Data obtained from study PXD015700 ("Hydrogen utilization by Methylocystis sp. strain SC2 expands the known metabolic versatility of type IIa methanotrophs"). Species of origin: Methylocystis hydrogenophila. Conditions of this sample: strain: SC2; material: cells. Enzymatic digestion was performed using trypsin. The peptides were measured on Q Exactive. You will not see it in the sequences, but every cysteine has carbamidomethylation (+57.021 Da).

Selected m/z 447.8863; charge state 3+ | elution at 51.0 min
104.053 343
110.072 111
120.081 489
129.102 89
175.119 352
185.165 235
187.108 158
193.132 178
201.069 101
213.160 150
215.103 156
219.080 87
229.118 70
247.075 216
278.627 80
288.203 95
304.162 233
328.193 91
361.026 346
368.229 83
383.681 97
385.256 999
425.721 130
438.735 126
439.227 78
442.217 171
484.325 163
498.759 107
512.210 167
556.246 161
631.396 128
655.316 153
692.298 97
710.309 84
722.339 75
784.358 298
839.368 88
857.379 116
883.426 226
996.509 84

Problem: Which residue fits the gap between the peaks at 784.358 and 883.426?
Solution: Gap 99.068: valine (V), residue mass 99.068.

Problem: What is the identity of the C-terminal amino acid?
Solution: Arginine (R)

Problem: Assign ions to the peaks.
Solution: Imm-M (104.053) | Imm-H (110.072) | y1 (175.119) | a2 (219.080) | b2 (247.075) | y4^2+ (278.627) | y2 (304.162) | y6-H2O^2+ (383.681) | y7^2+ (442.217) | y8^2+ (498.759) | y4 (556.246) | y5 (655.316) | y6 (784.358) | y7 (883.426) | y8 (996.509)

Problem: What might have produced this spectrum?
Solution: MDVLVEVHN[+0.9840]ER
Match probability: 0.98

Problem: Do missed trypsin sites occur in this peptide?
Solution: Missed sites: 0.